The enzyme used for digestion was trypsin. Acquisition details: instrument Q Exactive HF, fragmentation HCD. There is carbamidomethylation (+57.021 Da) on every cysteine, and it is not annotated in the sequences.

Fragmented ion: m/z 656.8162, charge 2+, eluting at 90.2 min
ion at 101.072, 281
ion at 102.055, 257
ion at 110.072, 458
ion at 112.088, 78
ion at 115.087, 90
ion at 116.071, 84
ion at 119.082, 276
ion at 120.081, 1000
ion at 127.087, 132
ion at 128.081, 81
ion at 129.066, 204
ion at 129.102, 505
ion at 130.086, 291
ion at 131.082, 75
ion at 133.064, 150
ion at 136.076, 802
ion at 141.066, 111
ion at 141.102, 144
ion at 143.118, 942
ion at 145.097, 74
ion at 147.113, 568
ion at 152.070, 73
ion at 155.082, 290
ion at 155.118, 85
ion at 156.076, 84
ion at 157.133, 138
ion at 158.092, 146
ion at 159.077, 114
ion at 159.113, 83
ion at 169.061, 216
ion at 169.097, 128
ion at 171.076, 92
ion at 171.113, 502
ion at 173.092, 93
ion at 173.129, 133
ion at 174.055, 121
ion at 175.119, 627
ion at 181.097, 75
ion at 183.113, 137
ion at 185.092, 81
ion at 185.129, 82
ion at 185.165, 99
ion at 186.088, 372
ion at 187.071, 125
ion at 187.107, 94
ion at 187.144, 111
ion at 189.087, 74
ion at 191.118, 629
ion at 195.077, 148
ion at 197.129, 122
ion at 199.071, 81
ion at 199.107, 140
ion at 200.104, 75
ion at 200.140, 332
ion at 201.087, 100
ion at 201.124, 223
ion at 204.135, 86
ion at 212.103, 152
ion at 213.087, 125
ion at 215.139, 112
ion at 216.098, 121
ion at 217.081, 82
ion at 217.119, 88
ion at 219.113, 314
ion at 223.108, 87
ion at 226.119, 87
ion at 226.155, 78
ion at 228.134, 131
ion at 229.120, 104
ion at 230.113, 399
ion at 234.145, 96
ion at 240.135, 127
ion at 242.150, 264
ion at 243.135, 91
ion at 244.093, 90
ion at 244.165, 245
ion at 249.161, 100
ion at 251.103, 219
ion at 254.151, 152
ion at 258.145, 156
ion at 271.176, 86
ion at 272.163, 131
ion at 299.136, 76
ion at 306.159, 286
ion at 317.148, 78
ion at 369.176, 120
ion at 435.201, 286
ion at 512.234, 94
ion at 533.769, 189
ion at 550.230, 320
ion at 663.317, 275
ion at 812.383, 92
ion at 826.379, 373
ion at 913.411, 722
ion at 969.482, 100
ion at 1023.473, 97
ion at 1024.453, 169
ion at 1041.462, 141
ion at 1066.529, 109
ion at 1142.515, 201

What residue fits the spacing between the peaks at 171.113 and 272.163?
Gap 101.050: threonine (T), residue mass 101.048.

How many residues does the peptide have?
Its length is 11 residues.

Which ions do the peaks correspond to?
  101.07 Imm-Q
  102.06 Imm-E
  112.09 Imm-R-NH3
  136.08 Imm-Y
  143.12 a2
  158.09 y1-NH3
  171.11 b2
  175.12 y1
  244.17 a3
  254.15 b3-H2O
  272.16 b3
  299.14 internal TQS-H2O
  306.16 y2
  317.15 internal TQS
  435.20 y3
  512.23 y8-H2O++
  550.23 y4
  663.32 y5
  826.38 y6
  913.41 y7
  1024.45 y8-NH3
  1041.46 y8
  1142.52 y9

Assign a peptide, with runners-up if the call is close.
1. GITQSYIDEMR | 0.99